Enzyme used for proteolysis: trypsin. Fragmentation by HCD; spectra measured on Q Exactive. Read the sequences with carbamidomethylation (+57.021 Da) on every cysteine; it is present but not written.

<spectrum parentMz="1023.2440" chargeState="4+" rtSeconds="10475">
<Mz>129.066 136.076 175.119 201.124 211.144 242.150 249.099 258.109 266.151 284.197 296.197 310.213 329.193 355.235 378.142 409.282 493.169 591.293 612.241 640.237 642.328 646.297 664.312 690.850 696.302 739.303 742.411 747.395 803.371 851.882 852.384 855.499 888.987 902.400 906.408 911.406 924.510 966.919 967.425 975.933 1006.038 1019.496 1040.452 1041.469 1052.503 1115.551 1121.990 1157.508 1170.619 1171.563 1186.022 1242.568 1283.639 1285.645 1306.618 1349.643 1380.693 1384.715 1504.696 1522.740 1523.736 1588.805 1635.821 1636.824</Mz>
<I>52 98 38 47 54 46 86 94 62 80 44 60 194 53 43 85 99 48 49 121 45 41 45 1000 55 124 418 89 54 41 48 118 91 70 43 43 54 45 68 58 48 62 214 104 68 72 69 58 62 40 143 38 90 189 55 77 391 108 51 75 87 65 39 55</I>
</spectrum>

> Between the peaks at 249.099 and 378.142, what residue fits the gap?
Observed 129.043, residue mass 129.043, matched to glutamate (E).

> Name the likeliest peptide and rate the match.
- (-17.03)-QHEDFVWLHDTLSETEEYAGLIIPPAPSKPDFDGPR	99%

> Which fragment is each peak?
| m/z | ion |
|---|---|
| 129.066 | internal-AG |
| 136.076 | immonium Y |
| 175.119 | y1 |
| 201.124 | internal-LS |
| 211.144 | internal-IP |
| 242.150 | internal-AGL |
| 249.099 | b2 |
| 266.151 | internal-PPA |
| 284.197 | internal-GLI |
| 329.193 | y3 |
| 355.235 | internal-AGLI |
| 378.142 | b3 |
| 493.169 | b4 |
| 591.293 | y5 |
| 612.241 | a5 |
| 640.237 | b5 |
| 642.328 | y12^2+ |
| 690.850 | y13^2+ |
| 696.302 | b11^2+ |
| 739.303 | b6 |
| 747.395 | y14^2+ |
| 803.371 | y7 |
| 851.882 | b14-H2O^2+ |
| 852.384 | b14-H2O^2+ M+1 |
| 888.987 | y17^2+ |
| 902.400 | b15-H2O^2+ |
| 911.406 | b15^2+ |
| 924.510 | y18^2+ |
| 966.919 | b16-H2O^2+ |
| 967.425 | b16-NH3^2+ |
| 975.933 | b16^2+ |
| 1006.038 | y19^2+ |
| 1040.452 | b17^2+ |
| 1115.551 | y10 |
| 1121.990 | b18^2+ |
| 1157.508 | b19^2+ |
| 1186.022 | b20^2+ |
| 1283.639 | y12 |
| 1380.693 | y13 |
| 1504.696 | b12 |

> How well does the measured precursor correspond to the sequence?
That is an error of +0.9 ppm, since the calculated m/z is 1023.2431.

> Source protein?
Sorting nexin (SNX5, F1P337, Gallus gallus), residues 62 to 97.